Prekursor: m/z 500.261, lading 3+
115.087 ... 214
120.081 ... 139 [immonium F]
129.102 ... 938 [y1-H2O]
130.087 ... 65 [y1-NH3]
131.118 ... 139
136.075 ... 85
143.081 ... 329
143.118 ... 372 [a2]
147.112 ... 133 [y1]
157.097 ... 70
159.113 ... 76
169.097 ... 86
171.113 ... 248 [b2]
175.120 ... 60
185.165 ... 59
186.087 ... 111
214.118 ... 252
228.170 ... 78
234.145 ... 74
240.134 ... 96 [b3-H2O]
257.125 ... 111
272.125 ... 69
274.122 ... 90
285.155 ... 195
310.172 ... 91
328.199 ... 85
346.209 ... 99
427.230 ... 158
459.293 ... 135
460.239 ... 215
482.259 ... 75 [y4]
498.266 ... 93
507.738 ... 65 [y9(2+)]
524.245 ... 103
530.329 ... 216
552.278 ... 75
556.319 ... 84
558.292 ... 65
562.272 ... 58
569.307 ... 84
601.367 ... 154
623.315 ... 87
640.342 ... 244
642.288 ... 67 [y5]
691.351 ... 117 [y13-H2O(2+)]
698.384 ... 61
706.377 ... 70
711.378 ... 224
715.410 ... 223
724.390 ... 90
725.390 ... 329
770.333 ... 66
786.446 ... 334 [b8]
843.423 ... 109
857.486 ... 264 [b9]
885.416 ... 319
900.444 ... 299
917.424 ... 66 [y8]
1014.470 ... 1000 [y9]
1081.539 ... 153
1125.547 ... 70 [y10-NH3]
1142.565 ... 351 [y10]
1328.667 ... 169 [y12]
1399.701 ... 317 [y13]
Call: VASVKPFGAC(cam)FSTK
Conf.: 99%
Mods: carbamidomethylation on C10 | Formula: C68H107N17O19S | Monoisotopic mass: 1497.7650 Da | Share of listed intensity explained: 45% | Bonds covered: 9 of 13 | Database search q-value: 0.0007 | Measured neutral mass: 1497.761 Da | Order not fixed by the main ion series: S3-V4, F7-G8, F11-T13

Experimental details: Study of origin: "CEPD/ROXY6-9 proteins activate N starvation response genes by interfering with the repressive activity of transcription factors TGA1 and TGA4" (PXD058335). Taxon: Arabidopsis thaliana. Sample details: strain: Col-0; material: root; treatment: biotin 150 µM, 1 h; extract: streptavidin pull-down of biotinylated proteins. Digestion was done with trypsin. Mass spectrometer used: Q Exactive HF. The peak lists were processed by MaxQuant, which moves fragments of known charge to their 1+ m/z.